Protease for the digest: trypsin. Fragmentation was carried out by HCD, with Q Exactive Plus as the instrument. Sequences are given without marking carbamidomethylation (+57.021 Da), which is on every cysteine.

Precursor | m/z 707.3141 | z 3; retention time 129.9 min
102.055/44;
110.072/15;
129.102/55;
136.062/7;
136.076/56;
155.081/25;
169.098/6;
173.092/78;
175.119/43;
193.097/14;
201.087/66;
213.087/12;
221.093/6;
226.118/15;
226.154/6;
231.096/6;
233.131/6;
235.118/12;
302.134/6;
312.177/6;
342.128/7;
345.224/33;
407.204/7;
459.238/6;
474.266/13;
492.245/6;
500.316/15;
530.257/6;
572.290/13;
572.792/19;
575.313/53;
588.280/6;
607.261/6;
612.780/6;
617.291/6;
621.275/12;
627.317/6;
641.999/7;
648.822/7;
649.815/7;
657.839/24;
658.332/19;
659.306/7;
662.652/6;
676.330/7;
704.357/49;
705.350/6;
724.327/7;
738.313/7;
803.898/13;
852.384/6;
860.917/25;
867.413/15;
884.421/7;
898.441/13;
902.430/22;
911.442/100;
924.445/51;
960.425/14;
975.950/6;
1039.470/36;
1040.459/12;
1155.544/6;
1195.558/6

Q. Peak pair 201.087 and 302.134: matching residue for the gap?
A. Observed difference: 101.047. Matching residue: threonine (T). Residue mass: 101.048.

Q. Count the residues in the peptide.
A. Residues: 19.

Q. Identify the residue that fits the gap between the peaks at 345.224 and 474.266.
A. The gap amounts to 129.042; the matching residue is glutamate (E) at residue mass 129.043.

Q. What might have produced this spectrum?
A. AETNSRVS(ph)GVDGYETEGIR [85%]; AETNS(ph)RVSGVDGYETEGIR [15%]

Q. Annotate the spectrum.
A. 175.12 y1 | 345.22 y3 | 474.27 y4 | 575.31 y5 | 704.36 y6 | 867.41 y7 | 924.45 y8 | 1039.47 y9 | 1195.56 y11 | 960.43 y17 2+ | 201.09 b2 | 302.13 b3 | 659.31 b6 | 803.90 y15-H3PO4 2+ | 860.92 y16-H3PO4 2+ | 911.44 y17-H3PO4 2+ | 975.95 y18-H3PO4 2+ | 884.42 b9-H3PO4 | 492.25 b10-H3PO4 2+ | 1155.54 b12-H3PO4 | 724.33 b14-H3PO4 2+ | 173.09 a2 | 193.10 internal GY-CO | 213.09 internal ET-H2O | 221.09 internal GY | 231.10 internal ET | 102.06 immonium E | 136.08 immonium Y

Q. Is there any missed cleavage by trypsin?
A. The number of missed sites is 1: after R6.

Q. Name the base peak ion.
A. m/z 911.442, ion y17-H3PO4 2+, the last 17 residues (TNSRVSGVDGYETEGIR), charge 2+ after loss of phosphoric acid.

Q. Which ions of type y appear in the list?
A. y1, y3, y4, y5, y6, y7, y8, y9, y11 and y17.